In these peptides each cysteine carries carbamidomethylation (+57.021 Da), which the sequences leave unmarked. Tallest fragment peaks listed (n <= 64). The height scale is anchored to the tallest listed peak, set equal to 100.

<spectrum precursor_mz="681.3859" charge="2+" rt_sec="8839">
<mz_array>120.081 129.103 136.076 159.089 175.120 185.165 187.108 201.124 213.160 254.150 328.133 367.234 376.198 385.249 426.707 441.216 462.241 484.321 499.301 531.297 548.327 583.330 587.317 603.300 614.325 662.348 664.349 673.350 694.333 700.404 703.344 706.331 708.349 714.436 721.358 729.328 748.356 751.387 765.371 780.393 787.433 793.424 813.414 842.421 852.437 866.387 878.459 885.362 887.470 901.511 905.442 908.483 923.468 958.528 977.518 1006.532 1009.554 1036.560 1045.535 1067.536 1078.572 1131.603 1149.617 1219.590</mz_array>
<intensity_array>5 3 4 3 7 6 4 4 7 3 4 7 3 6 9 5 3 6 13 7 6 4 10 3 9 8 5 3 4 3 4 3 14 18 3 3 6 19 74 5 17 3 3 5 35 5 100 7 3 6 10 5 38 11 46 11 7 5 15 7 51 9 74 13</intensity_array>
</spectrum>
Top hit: VLATVLGCPYLR
Match confidence: 0.99
Monoisotopic mass: 1360.7537 Da | Error: +2.6 ppm | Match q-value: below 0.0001 | Measured neutral mass: 1360.757 Da | Order not fixed by the main ion series: V1-L2, P9-L11
What each peak is:
imm(Y)	136.076
y1	175.120
a2	185.165
internal TV	201.124
b2	213.160
b4-18	367.234
b4	385.249
b5	484.321
y4-17	531.297
y4	548.327
y5	708.349
y6-17	748.356
y6	765.371
y7	878.459
y8	977.518
y9	1078.572
y10-18	1131.603
y10	1149.617

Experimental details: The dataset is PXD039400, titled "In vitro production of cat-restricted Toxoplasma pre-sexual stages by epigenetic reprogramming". The study covers Homo sapiens and Toxoplasma gondii RH. The sample: strain: RH AP2XII-1 mAID / AP2XI-2 mAID; material: infected human foreskin fibroblast cells; genotype: AP2XII-1 and AP2XI-2 conditional double knockdown (auxin-inducible degron); treatment: indole-3-acetic acid (AP2 depletion); time: 48 h; medium: DMEM with 10% fetal bovine serum. Protease: trypsin. The instrument used was Q Exactive HF.